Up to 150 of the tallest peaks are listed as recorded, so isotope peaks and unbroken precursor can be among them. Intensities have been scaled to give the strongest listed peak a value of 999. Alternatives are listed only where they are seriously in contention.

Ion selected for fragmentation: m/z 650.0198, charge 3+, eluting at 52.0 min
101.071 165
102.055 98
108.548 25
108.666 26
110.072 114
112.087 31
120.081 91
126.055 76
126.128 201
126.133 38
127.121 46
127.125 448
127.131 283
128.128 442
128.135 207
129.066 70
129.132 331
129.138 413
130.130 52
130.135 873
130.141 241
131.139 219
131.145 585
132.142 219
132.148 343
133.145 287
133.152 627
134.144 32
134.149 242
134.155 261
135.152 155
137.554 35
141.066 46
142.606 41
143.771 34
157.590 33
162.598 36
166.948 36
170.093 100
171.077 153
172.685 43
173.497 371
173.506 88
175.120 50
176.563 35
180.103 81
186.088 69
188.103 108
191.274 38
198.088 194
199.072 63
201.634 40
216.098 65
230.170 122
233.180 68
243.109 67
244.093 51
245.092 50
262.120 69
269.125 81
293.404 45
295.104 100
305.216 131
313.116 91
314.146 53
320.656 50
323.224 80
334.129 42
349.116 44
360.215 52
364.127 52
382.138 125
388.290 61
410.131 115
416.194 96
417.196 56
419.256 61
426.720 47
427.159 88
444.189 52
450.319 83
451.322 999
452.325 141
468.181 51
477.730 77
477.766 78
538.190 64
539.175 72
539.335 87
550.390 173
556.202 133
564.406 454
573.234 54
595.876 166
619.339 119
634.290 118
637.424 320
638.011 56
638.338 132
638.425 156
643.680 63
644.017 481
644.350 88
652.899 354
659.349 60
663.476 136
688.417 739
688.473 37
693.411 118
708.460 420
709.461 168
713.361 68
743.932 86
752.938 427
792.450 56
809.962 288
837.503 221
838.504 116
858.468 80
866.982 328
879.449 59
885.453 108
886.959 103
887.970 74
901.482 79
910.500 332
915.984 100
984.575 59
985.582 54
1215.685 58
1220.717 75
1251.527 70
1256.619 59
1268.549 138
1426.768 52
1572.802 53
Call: QSNNEANLREEVLK(+304.21)
ID confidence: 0.99
Other candidates: nothing close
Intensity explained: 67%; Bond coverage: 11 of 13; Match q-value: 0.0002; Species: Mus musculus; Measured neutral mass: 1947.038 Da; Residues the ladder does not order: R9-E11
Annotation: [(451.322, "y1"), (130.135, "reporter ion"), (688.417, "y9^2"), (133.152, "reporter ion"), (131.145, "reporter ion"), (644.017, "p-H2O^3"), (564.406, "y2"), (127.125, "reporter ion"), (128.128, "reporter ion"), (752.938, "y10^2"), (129.138, "reporter ion"), (652.899, "y8^2"), (132.148, "reporter ion"), (910.500, "y13^2"), (129.132, "reporter ion"), (866.982, "y12^2"), (809.962, "y11^2"), (133.145, "reporter ion"), (127.131, "reporter ion"), (134.155, "reporter ion"), (134.149, "reporter ion"), (130.141, "reporter ion"), (132.142, "reporter ion"), (131.139, "reporter ion"), (128.135, "reporter ion"), (126.128, "reporter ion"), (198.088, "b2-H2O"), (595.876, "y7^2"), (101.071, "a1"), (135.152, "reporter ion"), (452.325, "y1 isotope"), (1268.549, "b11-NH3"), (663.476, "y3"), (556.202, "b5-NH3"), (305.216, "cleaved tag"), (634.290, "b11-H2O^2"), (188.103, "a2"), (102.055, "immonium E"), (416.194, "a4"), (313.116, "b3-NH3"), (644.350, "p-H2O^3 isotope"), (427.159, "b4-NH3"), (539.335, "y6^2"), (743.932, "y10-H2O^2"), (858.468, "y12-NH3^2"), (186.088, "int. AN"), (216.098, "b2"), (199.072, "b2-NH3"), (417.196, "a4 isotope"), (573.234, "b5"), (444.189, "b4"), (130.130, "reporter ion"), (244.093, "int. NE"), (127.121, "reporter ion"), (126.133, "reporter ion"), (134.144, "reporter ion"), (112.087, "immonium R-NH3")]

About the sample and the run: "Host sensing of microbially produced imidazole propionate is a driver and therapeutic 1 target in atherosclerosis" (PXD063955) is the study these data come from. The sample is from Mus musculus. The peptides come from proteins digested with trypsin. Acquisition details: instrument Orbitrap Fusion, fragmentation HCD.